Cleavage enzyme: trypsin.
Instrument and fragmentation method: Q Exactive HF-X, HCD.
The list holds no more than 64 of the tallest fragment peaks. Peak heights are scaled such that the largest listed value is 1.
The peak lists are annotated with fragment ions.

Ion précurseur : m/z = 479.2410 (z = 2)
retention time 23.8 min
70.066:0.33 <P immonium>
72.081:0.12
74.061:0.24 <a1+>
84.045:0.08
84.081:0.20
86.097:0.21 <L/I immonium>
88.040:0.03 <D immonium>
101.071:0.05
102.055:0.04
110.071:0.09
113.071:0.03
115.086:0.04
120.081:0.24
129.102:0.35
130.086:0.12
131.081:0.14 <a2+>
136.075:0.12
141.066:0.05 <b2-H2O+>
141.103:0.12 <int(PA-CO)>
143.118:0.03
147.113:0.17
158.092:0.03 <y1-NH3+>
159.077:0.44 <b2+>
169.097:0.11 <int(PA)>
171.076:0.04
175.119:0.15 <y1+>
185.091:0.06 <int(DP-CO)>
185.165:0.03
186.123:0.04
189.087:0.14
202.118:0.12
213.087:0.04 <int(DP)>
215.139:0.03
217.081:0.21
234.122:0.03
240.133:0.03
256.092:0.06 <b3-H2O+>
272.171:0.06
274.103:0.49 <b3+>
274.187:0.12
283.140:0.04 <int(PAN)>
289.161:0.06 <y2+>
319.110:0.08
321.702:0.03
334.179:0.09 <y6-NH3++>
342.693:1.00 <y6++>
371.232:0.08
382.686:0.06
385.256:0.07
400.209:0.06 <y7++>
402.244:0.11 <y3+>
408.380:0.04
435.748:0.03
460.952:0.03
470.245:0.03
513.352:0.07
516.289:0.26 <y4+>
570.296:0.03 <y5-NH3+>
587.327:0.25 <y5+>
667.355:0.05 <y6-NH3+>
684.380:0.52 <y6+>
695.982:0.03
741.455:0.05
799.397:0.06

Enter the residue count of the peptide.
Residue count: 9.

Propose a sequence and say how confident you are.
TGDPANLNR
Assignment confidence: 99%

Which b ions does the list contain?
b2 and b3.